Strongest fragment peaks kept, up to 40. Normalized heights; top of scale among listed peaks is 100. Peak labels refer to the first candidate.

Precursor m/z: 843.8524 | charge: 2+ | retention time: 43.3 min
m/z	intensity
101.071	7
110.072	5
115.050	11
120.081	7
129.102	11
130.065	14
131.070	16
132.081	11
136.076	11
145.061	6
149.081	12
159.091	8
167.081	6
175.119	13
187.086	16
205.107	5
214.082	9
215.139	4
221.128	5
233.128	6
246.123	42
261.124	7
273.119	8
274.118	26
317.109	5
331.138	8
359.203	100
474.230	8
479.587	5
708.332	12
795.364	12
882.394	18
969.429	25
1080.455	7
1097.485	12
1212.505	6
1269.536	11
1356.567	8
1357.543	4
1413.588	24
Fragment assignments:
m/z 175.12: y1+
m/z 359.20: y3+
m/z 474.23: y4+
m/z 708.33: y6+
m/z 795.36: y7+
m/z 882.39: y8+
m/z 969.43: y9+
m/z 1097.49: y10+
m/z 1212.51: y11+
m/z 1269.54: y12+
m/z 1356.57: y13+
m/z 1413.59: y14+
m/z 274.12: b2+
m/z 331.14: b3+
m/z 1080.46: y10-NH3+
m/z 246.12: a2+
m/z 145.06: internal GS
m/z 317.11: internal GSGD
m/z 101.07: imm Q
m/z 120.08: imm F
m/z 159.09: imm W
Sequences that fit:
- SWGSGDQSSSSFDPSR: 99%
Mods: none | Precursor error: -0.9 ppm | Explained intensity: 68% | Bond coverage: 12 of 15 | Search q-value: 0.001 | Protein match: Transcription factor E2-alpha (TCF3, P15923) | Organism: Homo sapiens | Termini: one end was not made by the enzyme | Residues the ladder does not order: S1-W2, S11-F12, P14-S15

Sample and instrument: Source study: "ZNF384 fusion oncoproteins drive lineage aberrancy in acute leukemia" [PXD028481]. Biological source: Homo sapiens. Proteins were digested with trypsin. The spectra come from Q Exactive, and fragmentation was by HCD.